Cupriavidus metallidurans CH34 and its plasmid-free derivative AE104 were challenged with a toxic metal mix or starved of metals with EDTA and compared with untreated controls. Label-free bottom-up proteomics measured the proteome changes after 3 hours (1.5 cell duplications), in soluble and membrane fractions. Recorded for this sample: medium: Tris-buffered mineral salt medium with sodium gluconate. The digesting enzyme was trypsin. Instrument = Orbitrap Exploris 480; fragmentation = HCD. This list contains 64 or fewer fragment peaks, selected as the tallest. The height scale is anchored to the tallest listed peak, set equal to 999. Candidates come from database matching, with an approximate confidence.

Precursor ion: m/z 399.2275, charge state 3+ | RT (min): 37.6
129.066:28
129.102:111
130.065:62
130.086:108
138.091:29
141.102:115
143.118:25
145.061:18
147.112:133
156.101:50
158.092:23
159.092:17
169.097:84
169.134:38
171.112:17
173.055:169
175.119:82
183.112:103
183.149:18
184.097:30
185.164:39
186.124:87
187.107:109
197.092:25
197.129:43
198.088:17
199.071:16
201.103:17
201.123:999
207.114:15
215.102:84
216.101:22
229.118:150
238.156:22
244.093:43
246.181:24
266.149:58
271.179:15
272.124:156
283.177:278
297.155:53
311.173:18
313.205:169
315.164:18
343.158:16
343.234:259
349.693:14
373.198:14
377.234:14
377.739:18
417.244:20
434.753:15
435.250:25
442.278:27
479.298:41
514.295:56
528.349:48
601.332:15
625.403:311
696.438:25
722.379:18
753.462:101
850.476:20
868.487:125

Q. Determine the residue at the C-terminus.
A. Lysine [K].

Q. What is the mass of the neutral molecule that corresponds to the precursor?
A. The value is 1194.661 Da, the product of (m/z − 1.00728) and 3.

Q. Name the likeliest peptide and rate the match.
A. DLVDGAPK(+57.02)PVK
Posterior probability: 0.90

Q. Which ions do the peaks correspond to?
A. 201.123 = a2, 625.403 = y5, 283.177 = int PK(+57.02), 343.234 = y3, 173.055 = int DG, 313.205 = y5²⁺, 272.124 = int VDG, 229.118 = b2, 147.112 = y1, 868.487 = y8, 141.102 = int AP-CO, 129.102 = y1-H2O, 187.107 = int VD-CO, 130.086 = y1-NH3, 753.462 = y7, 215.102 = int VD, 169.097 = int AP, 528.349 = y4, 244.093 = int DGA, 197.129 = int PV, 479.298 = int PK(+57.02)PV, 169.134 = int PV-CO, 129.066 = int GA, 696.438 = y6, 246.181 = y2, 850.476 = y8-H2O, 145.061 = int DG-CO, 377.234 = y7²⁺

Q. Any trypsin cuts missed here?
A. No site was missed.

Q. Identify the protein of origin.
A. Large ribosomal subunit protein bL12 (rplL, Q1LI19), residues 89 to 99.

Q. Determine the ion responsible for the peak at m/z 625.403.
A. m/z 625.403 = y5; the last 5 residues (PKPVK), charge 1+.

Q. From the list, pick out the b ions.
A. b2.